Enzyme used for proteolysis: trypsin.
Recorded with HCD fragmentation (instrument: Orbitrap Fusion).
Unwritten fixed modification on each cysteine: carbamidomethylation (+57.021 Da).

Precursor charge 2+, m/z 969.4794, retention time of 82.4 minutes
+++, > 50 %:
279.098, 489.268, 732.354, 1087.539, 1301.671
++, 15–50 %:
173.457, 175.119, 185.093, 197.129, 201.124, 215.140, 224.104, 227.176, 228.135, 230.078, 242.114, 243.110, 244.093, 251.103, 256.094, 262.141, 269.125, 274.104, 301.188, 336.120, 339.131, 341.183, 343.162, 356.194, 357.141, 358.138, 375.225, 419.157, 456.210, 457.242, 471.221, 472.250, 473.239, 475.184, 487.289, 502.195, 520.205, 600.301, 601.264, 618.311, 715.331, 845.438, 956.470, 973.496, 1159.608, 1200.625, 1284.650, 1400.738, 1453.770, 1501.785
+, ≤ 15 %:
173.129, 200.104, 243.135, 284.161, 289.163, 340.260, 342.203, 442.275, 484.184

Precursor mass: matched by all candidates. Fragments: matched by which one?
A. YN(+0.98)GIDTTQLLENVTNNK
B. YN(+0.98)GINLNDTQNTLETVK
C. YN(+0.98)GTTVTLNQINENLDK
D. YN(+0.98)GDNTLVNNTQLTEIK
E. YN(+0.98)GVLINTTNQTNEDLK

C, peptide YN(+0.98)GTTVTLNQINENLDK. b and y ions matched to peaks: 2 for A, 2 for B, 14 for C, 2 for D and 4 for E.

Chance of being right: 98%
Matched peaks: y6 732.354, y11 1301.671, y9 1087.539, b2 279.098, y4 489.268, y7 845.438, y2 262.141, y10 1200.625, y6-NH3 715.331, b4-H2O 419.157, y5 618.311, b3 336.120, a2 251.103, b5-H2O 520.205, int TV 201.124, int NE 244.093, y8 973.496, int LNQ 356.194, int NQ 243.110, y3 375.225, int NLD 343.162, int N(+0.98)GT-H2O 256.094, y12 1400.738, y8-NH3 956.470, int LN 228.135, y11-NH3 1284.650, int TL 215.140, int NEN 358.138, y5-H2O 600.301, int N(+0.98)GT 274.104, y13 1501.785, int INEN 471.221, int TLNQ 457.242, int TL-H2O 197.129, int TV-CO 173.129